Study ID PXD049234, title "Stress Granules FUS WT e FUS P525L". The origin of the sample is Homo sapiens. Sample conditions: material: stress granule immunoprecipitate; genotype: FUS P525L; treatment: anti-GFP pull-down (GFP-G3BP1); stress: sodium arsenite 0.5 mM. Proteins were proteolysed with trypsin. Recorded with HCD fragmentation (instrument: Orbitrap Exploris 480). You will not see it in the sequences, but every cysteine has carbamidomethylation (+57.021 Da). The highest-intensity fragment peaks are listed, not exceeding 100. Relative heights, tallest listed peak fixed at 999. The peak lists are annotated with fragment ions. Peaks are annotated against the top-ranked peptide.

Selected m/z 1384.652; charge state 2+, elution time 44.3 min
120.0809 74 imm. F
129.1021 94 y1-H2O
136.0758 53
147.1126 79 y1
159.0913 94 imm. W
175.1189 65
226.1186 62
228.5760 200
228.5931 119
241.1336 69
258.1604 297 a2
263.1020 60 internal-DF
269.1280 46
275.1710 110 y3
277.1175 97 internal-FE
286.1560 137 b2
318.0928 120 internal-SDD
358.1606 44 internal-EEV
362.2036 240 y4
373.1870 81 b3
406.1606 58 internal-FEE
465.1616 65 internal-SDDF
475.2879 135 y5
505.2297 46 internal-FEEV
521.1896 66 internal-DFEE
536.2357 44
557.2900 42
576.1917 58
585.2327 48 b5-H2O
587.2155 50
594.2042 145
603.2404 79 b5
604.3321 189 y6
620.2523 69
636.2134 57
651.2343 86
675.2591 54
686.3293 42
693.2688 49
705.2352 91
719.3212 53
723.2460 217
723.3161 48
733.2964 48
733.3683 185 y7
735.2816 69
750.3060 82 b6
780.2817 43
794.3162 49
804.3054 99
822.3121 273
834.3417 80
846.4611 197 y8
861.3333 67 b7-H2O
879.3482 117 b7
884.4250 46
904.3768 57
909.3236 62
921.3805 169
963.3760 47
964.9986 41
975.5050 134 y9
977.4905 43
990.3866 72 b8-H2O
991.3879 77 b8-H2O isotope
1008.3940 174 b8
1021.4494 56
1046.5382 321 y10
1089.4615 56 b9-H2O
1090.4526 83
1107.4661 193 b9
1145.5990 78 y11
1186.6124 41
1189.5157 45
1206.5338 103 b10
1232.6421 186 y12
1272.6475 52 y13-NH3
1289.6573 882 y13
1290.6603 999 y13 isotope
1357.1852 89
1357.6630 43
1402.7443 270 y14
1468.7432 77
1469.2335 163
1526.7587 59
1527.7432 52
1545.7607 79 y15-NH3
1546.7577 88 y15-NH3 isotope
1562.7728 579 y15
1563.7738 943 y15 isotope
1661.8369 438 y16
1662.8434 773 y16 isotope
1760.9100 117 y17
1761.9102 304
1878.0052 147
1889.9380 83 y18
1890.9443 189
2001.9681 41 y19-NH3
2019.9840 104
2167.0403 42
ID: WVSDDFEEVVCIGSVAELEELSGAK, 0.99
Modifications: only the fixed ones
Bonds covered: 21 of 24
Taxon: Homo sapiens